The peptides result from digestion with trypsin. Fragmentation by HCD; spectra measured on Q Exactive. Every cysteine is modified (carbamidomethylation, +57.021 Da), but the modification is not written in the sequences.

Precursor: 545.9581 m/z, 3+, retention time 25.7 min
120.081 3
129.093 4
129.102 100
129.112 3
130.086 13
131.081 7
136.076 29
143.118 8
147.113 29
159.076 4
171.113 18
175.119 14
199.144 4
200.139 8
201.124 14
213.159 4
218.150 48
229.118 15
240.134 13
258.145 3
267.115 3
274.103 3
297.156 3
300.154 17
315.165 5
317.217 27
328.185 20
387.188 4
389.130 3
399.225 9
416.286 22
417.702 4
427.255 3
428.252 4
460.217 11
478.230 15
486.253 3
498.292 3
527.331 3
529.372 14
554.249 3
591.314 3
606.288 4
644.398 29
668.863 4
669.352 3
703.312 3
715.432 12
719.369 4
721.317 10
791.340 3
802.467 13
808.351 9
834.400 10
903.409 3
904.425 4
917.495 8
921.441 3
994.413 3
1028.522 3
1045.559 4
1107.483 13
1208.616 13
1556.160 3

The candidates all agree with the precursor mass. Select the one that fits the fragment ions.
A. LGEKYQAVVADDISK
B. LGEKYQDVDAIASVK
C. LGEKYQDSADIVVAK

Result: C, LGEKYQDSADIVVAK. Number of matched b and y ions: 10 for A, 13 for B and 22 for C.

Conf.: very high, 99%
Explained peaks: 129.10 (y1-H2O+), 130.09 (y1-NH3+), 131.08 (internal SA-CO), 136.08 (imm. Y), 143.12 (a2+), 147.11 (y1+), 159.08 (internal SA), 171.11 (b2+), 199.14 (internal VV), 200.14 (y2-H2O+), 201.12 (y2-NH3+), 213.16 (internal IV), 218.15 (y2+), 229.12 (internal DI), 240.13 (internal EK-H2O), 258.15 (internal EK), 274.10 (internal DSA), 297.16 (internal GEK-H2O), 300.15 (b3+), 315.17 (internal GEK), 317.22 (y3+), 328.19 (internal DIV), 387.19 (internal SADI), 389.13 (internal DSAD), 399.23 (internal ADIV), 416.29 (y4+), 417.70 (b7++), 427.26 (internal DIVV), 428.25 (b4+), 478.23 (internal GEKY), 529.37 (y5+), 554.25 (b10++), 591.31 (b5+), 644.40 (y6+), 668.86 (y12++), 715.43 (y7+), 719.37 (b6+), 802.47 (y8+), 834.40 (b7+), 903.41 (b8-H2O+), 917.50 (y9+), 921.44 (b8+), 1028.52 (y10-NH3+), 1045.56 (y10+), 1107.48 (b10+), 1208.62 (y11+)